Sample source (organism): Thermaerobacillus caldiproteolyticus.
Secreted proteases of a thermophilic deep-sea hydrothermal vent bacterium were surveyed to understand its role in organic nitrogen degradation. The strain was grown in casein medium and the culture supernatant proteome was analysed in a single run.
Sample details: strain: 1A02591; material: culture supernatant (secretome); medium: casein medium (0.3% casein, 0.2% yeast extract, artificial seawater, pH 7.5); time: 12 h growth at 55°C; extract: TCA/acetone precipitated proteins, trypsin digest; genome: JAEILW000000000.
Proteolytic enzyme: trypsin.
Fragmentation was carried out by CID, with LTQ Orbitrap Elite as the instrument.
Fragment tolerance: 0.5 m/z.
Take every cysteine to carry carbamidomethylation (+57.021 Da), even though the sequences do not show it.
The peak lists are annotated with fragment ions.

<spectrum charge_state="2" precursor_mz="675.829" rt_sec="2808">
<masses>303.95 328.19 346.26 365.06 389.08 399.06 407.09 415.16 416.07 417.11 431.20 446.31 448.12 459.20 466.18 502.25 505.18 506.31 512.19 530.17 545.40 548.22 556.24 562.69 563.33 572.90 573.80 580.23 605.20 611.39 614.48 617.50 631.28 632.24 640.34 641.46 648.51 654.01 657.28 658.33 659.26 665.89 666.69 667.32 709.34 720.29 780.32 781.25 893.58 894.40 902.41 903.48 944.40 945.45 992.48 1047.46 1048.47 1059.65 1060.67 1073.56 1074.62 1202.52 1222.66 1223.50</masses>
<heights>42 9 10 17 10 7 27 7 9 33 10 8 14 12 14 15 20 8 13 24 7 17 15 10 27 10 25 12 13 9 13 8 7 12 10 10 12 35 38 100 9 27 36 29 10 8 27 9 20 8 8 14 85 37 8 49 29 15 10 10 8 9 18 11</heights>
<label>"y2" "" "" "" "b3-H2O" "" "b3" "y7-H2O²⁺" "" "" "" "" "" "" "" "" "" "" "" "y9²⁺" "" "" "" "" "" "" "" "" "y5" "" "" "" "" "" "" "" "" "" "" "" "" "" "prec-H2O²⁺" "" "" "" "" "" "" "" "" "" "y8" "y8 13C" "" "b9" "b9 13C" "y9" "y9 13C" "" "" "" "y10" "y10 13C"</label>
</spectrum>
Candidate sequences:
- KYDPLEVSDER (0.98)
Cleavages seen: 5 of 10; Protein: Polyamine aminopropyltransferase (speE, A0A7W0BXX1); Protein positions: 236-246; Protein's organism: Thermaerobacillus caldiproteolyticus; Neutral mass: 1349.643 Da